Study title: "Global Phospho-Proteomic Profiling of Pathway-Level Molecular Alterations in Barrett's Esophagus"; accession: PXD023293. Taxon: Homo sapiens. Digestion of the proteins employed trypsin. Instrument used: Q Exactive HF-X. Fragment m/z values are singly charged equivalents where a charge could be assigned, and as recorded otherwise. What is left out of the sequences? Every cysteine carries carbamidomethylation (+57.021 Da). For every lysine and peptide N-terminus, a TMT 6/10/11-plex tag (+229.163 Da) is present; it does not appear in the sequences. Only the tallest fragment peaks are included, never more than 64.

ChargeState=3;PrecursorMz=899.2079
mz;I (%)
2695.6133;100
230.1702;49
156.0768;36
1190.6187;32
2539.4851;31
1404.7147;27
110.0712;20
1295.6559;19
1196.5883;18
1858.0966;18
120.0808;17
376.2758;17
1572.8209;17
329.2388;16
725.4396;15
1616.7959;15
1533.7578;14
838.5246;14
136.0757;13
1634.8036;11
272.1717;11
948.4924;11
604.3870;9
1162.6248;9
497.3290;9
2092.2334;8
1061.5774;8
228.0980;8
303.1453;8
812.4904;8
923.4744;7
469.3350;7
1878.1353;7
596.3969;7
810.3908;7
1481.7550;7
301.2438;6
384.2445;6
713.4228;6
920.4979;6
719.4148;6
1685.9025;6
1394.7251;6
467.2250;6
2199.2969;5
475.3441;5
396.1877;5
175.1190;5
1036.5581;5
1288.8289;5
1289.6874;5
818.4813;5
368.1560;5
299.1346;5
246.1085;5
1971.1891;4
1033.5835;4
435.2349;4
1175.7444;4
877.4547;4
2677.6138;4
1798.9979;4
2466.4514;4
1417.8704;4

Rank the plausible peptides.
PGIVELPTLEELKVDEVK (near certain)

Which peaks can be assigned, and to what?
{"intact tag": 230.1702, "y1": 376.2758, "b2": 384.2445, "a3": 469.3350, "y2": 475.3441, "b3": 497.3290, "b4": 596.3969, "y3": 604.3870, "y4": 719.4148, "b5": 725.4396, "y5": 818.4813, "b6": 838.5246, "y6": 1175.7444, "y7": 1288.8289, "y8": 1417.8704, "y12": 1858.0966, "b13": 1878.1353, "y13": 1971.1891, "b15": 2092.2334, "y15": 2199.2969, "parent": 2695.6133}